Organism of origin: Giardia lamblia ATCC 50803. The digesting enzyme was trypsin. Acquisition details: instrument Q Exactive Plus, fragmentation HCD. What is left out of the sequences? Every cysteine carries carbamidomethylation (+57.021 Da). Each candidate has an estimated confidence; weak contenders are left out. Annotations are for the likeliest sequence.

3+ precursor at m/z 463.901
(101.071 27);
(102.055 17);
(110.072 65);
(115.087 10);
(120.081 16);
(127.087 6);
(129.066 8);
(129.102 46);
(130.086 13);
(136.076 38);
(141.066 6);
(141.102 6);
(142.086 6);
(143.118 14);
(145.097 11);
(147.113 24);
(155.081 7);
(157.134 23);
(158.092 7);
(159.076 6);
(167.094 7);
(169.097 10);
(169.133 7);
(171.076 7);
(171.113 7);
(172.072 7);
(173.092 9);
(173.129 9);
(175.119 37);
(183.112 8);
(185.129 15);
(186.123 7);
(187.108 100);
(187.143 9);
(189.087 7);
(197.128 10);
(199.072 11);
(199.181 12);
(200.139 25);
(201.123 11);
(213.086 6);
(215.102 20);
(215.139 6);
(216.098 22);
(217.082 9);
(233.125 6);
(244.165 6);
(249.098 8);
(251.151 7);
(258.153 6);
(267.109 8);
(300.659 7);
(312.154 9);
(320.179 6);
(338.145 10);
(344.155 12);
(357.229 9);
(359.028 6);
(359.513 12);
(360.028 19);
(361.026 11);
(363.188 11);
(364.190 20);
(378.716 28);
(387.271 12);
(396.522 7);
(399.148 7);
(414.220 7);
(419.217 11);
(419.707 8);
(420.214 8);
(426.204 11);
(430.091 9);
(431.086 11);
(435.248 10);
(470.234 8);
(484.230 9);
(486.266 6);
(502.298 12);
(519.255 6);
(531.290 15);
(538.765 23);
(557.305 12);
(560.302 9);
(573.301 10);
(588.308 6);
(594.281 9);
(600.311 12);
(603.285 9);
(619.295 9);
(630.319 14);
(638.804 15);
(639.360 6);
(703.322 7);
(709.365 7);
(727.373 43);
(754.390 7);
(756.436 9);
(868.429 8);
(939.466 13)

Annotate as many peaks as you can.
y1 at 175.119; y3 at 387.271; y4 at 502.298; y5 at 639.360; y5^2 at 320.179; y6 at 754.390; y7 at 868.429; y8 at 939.466; y8^2 at 470.234; y9^2 at 538.765; y9^3 at 359.513; y10^2 at 603.285; y11^2 at 638.804; b2 at 185.129; y1-NH3 at 158.092; y7-NH3^2 at 426.204; y10-H2O^2 at 594.281; a2 at 157.134; int. AEH at 338.145; immonium E at 102.055; immonium H at 110.072

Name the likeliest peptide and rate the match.
IAEHANDHDVLR
Est. probability: 99%
Other possibilities: n/a